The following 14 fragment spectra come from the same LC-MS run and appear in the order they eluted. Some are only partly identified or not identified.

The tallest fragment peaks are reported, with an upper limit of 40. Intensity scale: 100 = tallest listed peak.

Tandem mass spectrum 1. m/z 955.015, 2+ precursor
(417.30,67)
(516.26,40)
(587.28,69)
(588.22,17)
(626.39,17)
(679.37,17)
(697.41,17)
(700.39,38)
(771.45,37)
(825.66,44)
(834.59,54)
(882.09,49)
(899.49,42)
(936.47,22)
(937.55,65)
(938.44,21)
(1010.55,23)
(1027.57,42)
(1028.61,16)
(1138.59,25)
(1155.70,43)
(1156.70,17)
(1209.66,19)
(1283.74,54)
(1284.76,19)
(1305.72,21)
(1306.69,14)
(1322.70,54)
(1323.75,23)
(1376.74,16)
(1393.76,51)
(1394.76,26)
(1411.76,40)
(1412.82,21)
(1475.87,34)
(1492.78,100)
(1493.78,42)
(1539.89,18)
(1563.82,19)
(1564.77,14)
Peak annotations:
ion	m/z
y(4)	417.30
y(5)	516.26
y(6)	587.28
y(7)	700.39
y(8)	771.45
y(9)	899.49
y(10)	1027.57
y(11)	1155.70
y(12)	1283.74
y(13)	1411.76
y(14)	1539.89
y(15)++	834.59
b(5)	626.39
b(9)	1138.59
b(10)	1209.66
b(11)	1322.70
b(12)	1393.76
b(13)	1492.78
b(14)	1563.82
b(11)-NH3	1305.72
b(12)-NH3	1376.74
b(8) or y(10)-NH3	1010.55
y(6) isotope	588.22
y(10) isotope	1028.61
y(11) isotope	1156.70
y(12) isotope	1284.76
b(11)-NH3 isotope	1306.69
b(11) isotope	1323.75
y(13) isotope	1412.82
b(13) isotope	1493.78
b(14) isotope	1564.77
Putative peptide: LQQQQQQQQALAVAQAK (99%)
Molecular formula: C80H137N27O27; Explained intensity: 78%; Precursor neutral mass: 1908.015 Da; Residues whose order the peaks leave open: L1-Q2, Q15-K17

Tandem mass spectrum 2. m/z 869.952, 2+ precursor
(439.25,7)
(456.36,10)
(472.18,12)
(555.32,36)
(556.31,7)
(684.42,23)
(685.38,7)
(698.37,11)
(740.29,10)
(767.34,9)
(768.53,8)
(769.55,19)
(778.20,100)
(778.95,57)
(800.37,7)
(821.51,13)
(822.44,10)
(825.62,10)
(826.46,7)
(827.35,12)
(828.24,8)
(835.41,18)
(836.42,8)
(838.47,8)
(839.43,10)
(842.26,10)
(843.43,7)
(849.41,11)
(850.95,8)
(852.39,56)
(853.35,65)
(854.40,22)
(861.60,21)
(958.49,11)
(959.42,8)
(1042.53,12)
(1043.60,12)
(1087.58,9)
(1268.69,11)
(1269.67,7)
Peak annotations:
ion	m/z
y(4)	456.36
y(8)	800.37
y(10)	958.49
y(18)++	778.20
b(11)	838.47
y(4)-NH3	439.25
y(10) isotope	959.42
Putative peptide: LAPAGDGAGAGTGGTEPVIK (45%)
Precursor neutral mass: 1737.889 Da

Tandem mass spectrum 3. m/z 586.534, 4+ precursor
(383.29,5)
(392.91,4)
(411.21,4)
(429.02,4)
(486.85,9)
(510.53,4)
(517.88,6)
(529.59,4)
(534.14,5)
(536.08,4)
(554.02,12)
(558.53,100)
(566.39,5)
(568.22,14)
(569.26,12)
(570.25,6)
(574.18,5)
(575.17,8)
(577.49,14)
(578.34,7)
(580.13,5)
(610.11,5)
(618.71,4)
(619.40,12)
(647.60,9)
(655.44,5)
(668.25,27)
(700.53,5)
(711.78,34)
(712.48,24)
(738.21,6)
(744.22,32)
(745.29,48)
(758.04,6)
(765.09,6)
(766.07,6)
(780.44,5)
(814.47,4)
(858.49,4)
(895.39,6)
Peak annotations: none
Putative peptide: no confident match
Precursor neutral mass: 2342.107 Da

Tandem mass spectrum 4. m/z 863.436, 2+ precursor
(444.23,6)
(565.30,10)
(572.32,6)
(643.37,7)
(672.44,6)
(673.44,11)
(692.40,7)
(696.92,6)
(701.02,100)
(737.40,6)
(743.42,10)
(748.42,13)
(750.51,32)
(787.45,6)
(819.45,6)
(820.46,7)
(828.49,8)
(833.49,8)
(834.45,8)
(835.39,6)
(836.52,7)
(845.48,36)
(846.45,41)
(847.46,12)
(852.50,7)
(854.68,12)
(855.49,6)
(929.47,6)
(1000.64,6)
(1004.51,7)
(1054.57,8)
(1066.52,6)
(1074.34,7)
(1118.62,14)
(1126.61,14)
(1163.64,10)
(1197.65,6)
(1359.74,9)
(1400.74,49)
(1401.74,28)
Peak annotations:
ion	m/z
y(8)	672.44
y(9)	787.45
y(11)	929.47
y(12)	1000.64
prec-H2O++	854.68
Putative peptide: AAGGGGAAAAAAAADAGGAAVAR (60%)
Precursor neutral mass: 1724.857 Da

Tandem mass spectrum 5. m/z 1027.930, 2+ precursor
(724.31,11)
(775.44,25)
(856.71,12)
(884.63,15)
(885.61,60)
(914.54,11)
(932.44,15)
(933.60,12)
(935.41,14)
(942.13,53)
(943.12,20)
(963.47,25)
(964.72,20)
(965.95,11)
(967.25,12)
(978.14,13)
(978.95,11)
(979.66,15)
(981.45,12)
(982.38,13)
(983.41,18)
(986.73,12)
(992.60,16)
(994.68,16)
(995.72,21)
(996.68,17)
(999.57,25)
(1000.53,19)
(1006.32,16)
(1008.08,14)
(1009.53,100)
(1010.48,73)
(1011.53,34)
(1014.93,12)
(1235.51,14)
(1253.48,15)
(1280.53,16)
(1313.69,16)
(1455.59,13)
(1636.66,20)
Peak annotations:
ion	m/z
y(6)	775.44
y(7)	935.41
y(9)	1235.51
y(11)	1455.59
y(16)++	963.47
b(9)	1006.32
b(11)	1280.53
b(14)	1636.66
Putative peptide: EAEAAQGYWNC[Carbamidomethyl]PC[Carbamidomethyl]VPM[Oxidation]R (85%)
Molecular formula: C86H127N25O28S3; Explained intensity: 16%; Precursor neutral mass: 2053.845 Da; Residues whose order the peaks leave open: A2-Q6, G7-Y8, P12-V14, P15-R17

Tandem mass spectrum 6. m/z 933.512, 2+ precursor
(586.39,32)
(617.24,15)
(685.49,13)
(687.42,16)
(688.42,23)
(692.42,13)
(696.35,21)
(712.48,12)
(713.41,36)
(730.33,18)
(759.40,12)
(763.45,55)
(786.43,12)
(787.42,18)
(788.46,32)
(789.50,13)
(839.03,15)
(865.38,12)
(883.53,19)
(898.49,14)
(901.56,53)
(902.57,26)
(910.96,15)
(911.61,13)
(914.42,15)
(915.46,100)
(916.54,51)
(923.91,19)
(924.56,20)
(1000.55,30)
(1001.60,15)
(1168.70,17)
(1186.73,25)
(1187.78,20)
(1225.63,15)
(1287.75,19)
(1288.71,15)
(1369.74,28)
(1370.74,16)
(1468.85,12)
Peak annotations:
ion	m/z
y(5)	617.24
y(6)	688.42
y(7)	759.40
y(10)	1000.55
y(12)	1168.70
y(13)	1225.63
y(15)	1369.74
y(15)++	685.49
y(16)	1468.85
prec-H2O++	924.56
y(10) isotope	1001.60
y(15) isotope	1370.74
Putative peptide: QVAVVGSGPAGLAAADQLNK (90%)
Molecular formula: C80H136N24O27; Explained intensity: 23%; Precursor neutral mass: 1865.009 Da; Residues whose order the peaks leave open: Q1-V4, G6-S7, P9-A10, G11-A13, D16-K20

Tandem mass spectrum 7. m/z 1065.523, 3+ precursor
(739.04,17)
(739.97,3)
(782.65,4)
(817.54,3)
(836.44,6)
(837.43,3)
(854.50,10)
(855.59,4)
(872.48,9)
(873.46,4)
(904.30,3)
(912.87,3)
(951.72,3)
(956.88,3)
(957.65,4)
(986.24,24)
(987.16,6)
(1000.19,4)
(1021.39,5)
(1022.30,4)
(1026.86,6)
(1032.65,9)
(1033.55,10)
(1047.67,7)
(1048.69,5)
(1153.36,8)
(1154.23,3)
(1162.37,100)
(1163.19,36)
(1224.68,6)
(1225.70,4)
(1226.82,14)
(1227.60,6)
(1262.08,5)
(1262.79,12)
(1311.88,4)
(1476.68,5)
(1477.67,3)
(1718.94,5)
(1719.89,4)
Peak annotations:
ion	m/z
y(11)	817.54
y(12)	904.30
y(14)	1032.65
y(18)	1476.68
y(18)++	739.04
y(19)++	782.65
y(24)++	986.24
y(28)++	1162.37
y(29)++	1226.82
y(30)++	1262.08
y(31)++	1311.88
b(9)	872.48
b(13)	1224.68
b(19)	1718.94
y(28)-H2O++	1153.36
b(9)-H2O	854.50
b(9)-H2O isotope	855.59
b(9) isotope	873.46
b(13) isotope	1225.70
y(18) isotope	1477.67
b(19) isotope	1719.89
Putative peptide: SSVSVLVAEPPSAPPAAASPPSYGASGSGGGGGGSPK (90%)
Molecular formula: C137H216N38O50; Explained intensity: 65%; Precursor neutral mass: 3193.547 Da; Residues whose order the peaks leave open: S1-L6, P10-A13, P14-A18, P20-Y23, G24-A25, G27-K37

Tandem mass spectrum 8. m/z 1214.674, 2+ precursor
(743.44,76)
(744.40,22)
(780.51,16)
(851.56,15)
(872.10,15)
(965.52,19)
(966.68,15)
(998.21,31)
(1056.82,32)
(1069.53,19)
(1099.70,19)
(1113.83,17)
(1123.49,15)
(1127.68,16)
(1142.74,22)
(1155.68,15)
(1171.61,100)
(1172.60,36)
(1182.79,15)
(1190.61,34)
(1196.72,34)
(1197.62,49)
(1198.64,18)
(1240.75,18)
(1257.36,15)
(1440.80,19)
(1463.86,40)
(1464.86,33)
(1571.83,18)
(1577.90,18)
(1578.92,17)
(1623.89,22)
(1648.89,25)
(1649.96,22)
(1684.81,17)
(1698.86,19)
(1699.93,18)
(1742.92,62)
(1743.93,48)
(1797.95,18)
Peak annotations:
ion	m/z
y(11)	1142.74
y(14)	1463.86
y(15)	1577.90
y(16)	1648.89
y(21)++	1099.70
b(7)	780.51
b(8)	851.56
b(9)	965.52
b(16)	1698.86
b(20)++	1056.82
a(15)	1571.83
b(9) isotope	966.68
y(14) isotope	1464.86
y(15) isotope	1578.92
y(16) isotope	1649.96
b(16) isotope	1699.93
Putative peptide: MVHLSLVANPSHLEAVNTVVLGK (90%)
Molecular formula: C108H182N30O31S; Explained intensity: 32%; Precursor neutral mass: 2427.333 Da; Residues whose order the peaks leave open: M1-V2, H3-V7, P10-H12, L13-V16, N17-V20, L21-K23

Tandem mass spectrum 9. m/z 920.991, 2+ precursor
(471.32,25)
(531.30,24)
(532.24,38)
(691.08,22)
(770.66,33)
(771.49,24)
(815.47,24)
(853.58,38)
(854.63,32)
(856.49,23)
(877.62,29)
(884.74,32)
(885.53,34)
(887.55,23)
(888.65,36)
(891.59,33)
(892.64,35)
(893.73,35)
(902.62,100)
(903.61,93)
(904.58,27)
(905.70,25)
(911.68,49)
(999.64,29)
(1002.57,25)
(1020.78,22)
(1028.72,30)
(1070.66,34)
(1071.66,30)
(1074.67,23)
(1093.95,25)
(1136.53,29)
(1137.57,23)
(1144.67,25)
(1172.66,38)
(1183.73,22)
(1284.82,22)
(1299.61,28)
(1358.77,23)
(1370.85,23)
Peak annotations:
ion	m/z
y(10)	1144.67
y(12)	1370.85
b(5)	471.32
b(10)	1074.67
Putative peptide: RAGADLILTYYGIEASK (30%)
Precursor neutral mass: 1839.967 Da

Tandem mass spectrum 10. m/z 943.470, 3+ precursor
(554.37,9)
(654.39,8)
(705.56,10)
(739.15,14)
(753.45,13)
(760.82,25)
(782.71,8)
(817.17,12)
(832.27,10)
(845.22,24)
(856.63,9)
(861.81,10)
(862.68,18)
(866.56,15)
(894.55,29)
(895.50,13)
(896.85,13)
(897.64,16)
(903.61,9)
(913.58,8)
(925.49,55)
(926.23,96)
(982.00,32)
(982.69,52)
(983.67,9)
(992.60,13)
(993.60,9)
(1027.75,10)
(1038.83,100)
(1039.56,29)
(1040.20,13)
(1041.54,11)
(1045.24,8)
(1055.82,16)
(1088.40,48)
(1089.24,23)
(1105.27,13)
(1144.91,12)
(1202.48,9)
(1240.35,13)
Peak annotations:
ion	m/z
y(8)	913.58
y(15)++	739.15
y(17)++	817.17
y(18)++	896.85
y(19)++	925.49
y(20)++	982.00
y(21)++	1038.83
y(22)++	1088.40
y(23)++	1144.91
y(24)++	1202.48
b(5)	654.39
b(6)	753.45
b(13)++ or y(6)	705.56
b(17)++ or b(7)	866.56
Putative peptide: FDYDLVIIGC[Carbamidomethyl]GVGGHGAALHAVEC[Carbamidomethyl]GLK (90%)
Molecular formula: C125H194N34O37S2; Explained intensity: 41%; Precursor neutral mass: 2827.388 Da; Residues whose order the peaks leave open: F1-Y3, G11-V12, G13-L19, H20-K27

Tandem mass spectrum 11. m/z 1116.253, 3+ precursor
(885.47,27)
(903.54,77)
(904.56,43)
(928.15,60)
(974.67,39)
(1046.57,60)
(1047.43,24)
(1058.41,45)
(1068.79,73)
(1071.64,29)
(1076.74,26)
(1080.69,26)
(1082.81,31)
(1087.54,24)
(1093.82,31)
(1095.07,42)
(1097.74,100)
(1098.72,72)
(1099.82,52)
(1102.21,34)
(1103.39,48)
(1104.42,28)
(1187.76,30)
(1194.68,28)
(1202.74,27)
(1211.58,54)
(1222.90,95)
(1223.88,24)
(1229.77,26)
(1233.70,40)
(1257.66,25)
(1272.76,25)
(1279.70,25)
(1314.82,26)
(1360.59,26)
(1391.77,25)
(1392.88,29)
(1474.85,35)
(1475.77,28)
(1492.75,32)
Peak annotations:
ion	m/z
y(8)	903.54
y(9)	974.67
y(10)	1087.54
y(11)	1202.74
y(15)	1474.85
y(19)++	928.15
y(22)++	1068.79
b(11)	1211.58
b(14)	1492.75
b(25)++	1222.90
b(27)++	1314.82
y(8)-H2O	885.47
b(11)-NH3	1194.68
y(8) isotope	904.56
Putative peptide: QHSQTM[Oxidation]INALAPALPGLIGGSADLAPSNLTLMK (90%)
Molecular formula: C145H244N40O46S2; Explained intensity: 40%; Precursor neutral mass: 3345.737 Da; Residues whose order the peaks leave open: Q1-A11, P12-L14, P15-I18, G19-A22, P26-S27, N28-K33

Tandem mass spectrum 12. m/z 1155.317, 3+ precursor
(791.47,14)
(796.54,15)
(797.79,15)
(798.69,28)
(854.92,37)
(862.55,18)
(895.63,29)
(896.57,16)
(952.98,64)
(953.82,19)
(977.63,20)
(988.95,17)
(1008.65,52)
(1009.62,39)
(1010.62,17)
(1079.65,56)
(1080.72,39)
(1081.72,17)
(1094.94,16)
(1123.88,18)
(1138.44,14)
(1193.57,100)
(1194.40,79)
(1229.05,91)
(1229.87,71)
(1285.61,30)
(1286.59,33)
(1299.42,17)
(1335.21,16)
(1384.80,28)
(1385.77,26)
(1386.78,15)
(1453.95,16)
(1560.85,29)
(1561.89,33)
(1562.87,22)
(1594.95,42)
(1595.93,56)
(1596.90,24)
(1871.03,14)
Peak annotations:
ion	m/z
y(14)	1384.80
y(16)	1594.95
y(19)++	952.98
y(24)++	1193.57
y(25)++	1229.05
y(26)++	1285.61
y(27)++	1335.21
y(33)++	1561.89
b(11)	796.54
b(12)	895.63
b(13)	1008.65
b(14)	1079.65
b(19)	1560.85
b(12) isotope	896.57
b(13) isotope	1009.62
y(14) isotope	1385.77
Putative peptide: AGAAAAAAVAAVLAPQGQAPVLPLPESGVVEGALSALR (90%)
Molecular formula: C154H259N43O47; Explained intensity: 51%; Precursor neutral mass: 3462.929 Da; Residues whose order the peaks leave open: A1-A5, A6-A11, P15-A19, P20-L22, P23-L24, P25-R38

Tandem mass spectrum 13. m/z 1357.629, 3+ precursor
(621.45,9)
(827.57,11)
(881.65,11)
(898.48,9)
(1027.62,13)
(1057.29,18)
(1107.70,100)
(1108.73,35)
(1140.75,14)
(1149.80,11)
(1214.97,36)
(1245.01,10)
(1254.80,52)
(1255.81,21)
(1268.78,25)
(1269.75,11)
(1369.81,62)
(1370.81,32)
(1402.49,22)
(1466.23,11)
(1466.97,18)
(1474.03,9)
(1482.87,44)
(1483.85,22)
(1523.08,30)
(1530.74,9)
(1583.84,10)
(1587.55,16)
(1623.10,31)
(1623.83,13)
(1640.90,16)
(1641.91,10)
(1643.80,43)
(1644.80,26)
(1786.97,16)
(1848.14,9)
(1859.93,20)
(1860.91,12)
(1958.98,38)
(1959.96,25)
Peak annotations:
ion	m/z
y(5)	621.45
y(7)	881.65
y(9)	1107.70
y(10)	1254.80
y(11)	1369.81
y(12)	1482.87
y(13)	1583.84
y(14)	1640.90
y(19)++	1057.29
y(22)++	1214.97
y(25)++	1402.49
y(26)++	1466.23
y(27)++	1523.08
y(28)++	1587.55
y(29)++	1623.10
b(8)	827.57
b(9)	898.48
b(10)	1027.62
b(11)	1140.75
b(12)	1268.78
b(14)	1530.74
b(15)	1643.80
b(17)	1859.93
b(18)	1958.98
b(24)++	1245.01
b(34)++	1848.14
y(14)-NH3	1623.83
b(28)-H2O++	1474.03
y(9) isotope	1108.73
y(10) isotope	1255.81
b(12) isotope	1269.75
y(11) isotope	1370.81
y(12) isotope	1483.85
y(14) isotope	1641.91
b(15) isotope	1644.80
b(17) isotope	1860.91
b(18) isotope	1959.96
Putative peptide: SLGQNPTEAELQDM[Oxidation]ISEVDADGNGTIDFPEFLMLMAR (90%)
Molecular formula: C173H272N44O63S3; Explained intensity: 95%; Precursor neutral mass: 4069.865 Da; Residues whose order the peaks leave open: S1-E8, D13-M14, S16-E17, D19-N23, P29-E30, F31-L32, M33-L34, M35-R37

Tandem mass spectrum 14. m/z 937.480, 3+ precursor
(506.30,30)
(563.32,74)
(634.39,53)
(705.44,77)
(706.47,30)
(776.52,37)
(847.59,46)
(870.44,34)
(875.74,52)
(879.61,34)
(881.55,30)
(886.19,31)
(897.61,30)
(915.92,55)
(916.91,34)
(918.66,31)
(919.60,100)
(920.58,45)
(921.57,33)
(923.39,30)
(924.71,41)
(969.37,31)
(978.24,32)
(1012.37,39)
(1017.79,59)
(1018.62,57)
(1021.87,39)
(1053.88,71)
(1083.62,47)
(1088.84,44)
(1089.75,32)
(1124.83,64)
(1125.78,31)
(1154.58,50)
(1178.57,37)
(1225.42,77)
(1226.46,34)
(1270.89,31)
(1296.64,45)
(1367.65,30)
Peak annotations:
ion	m/z
y(4)	506.30
y(5)	563.32
y(6)	634.39
y(7)	705.44
y(8)	776.52
y(9)	875.74
y(11)	1017.79
b(11)	870.44
b(13)	1012.37
b(14)	1083.62
b(15)	1154.58
b(17)	1296.64
b(18)	1367.65
b(24)++	897.61
b(28)++	1053.88
b(30)++	1124.83
y(12) or b(29)++	1088.84
y(7) isotope	706.47
Putative peptide: AEAGAAGEAAAAAAAAAAAAAAAAAAVAAAGMTVR (90%)
Molecular formula: C116H196N38O41S; Explained intensity: 49%; Precursor neutral mass: 2809.418 Da; Residues whose order the peaks leave open: A1-A11, M32-R35

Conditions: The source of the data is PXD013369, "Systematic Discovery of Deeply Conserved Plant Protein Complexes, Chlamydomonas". organism=Chlamydomonas reinhardtii. Co-fractionation mass spectrometry (CF-MS) of Chlamydomonas reinhardtii native protein extracts, used to find conserved plant protein complexes. Whole-organism extract of strain UTEX 90 was separated by size exclusion and by ion exchange chromatography. An attempted nuclear extract of the cell-wall-less strain UTEX 2337 was separated by size exclusion. Each fraction was analysed by LC-MS/MS. Sample details: run type: fraction series; material: whole cells; fraction: 50. enzyme=trypsin. Which fragmentation method? CID. The fragment scans are low resolution (about ±0.5 m/z).